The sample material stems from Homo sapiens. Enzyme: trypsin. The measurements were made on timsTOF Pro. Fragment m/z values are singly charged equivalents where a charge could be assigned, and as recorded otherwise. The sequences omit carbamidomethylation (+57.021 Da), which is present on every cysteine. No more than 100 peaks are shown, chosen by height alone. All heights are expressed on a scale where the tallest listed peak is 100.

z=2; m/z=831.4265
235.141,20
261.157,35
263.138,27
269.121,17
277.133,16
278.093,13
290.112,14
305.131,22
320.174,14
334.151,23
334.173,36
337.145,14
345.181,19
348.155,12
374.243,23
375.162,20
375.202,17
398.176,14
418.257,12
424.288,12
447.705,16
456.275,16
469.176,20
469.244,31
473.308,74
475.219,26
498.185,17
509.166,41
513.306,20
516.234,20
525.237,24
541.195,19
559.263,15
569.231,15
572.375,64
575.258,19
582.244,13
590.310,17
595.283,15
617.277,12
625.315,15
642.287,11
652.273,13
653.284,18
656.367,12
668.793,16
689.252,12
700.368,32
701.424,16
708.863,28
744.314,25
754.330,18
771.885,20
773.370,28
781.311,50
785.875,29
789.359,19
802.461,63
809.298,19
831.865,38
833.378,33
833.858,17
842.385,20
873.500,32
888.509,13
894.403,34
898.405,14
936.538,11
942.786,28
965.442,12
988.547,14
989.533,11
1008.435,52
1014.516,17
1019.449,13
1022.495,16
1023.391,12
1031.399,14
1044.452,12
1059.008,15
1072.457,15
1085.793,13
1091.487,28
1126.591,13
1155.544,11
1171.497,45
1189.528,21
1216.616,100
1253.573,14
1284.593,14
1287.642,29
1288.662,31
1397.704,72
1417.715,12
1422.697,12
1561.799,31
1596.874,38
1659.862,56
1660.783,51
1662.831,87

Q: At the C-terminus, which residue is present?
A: K = lysine.

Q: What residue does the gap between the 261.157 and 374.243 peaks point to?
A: Between the peaks lies a gap of 113.086, matching leucine or isoleucine (L/I), for which the residue mass is 113.084.

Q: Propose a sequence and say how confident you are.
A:
- VFQANNDATEVVLNK - very high, 99%

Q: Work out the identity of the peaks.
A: 261.16: y2, 374.24: y3, 473.31: y4, 572.38: y5, 701.42: y6, 802.46: y7, 873.50: y8, 988.55: y9, 1216.62: y11, 1287.64: y12, 375.20: b3, 789.36: b7, 1189.53: b11, 456.28: y4-17, 1397.70: y13-18, 773.37: y14-17^2, 842.39: b8-18, 1072.46: b10-18

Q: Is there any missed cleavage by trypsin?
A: The peptide contains none.

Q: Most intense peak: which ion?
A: The m/z 1216.616 peak is y11, meaning the last 11 residues (NNDATEVVLNK), charge 1+.

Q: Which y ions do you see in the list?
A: y2, y3, y4, y5, y6, y7, y8, y9, y11 and y12.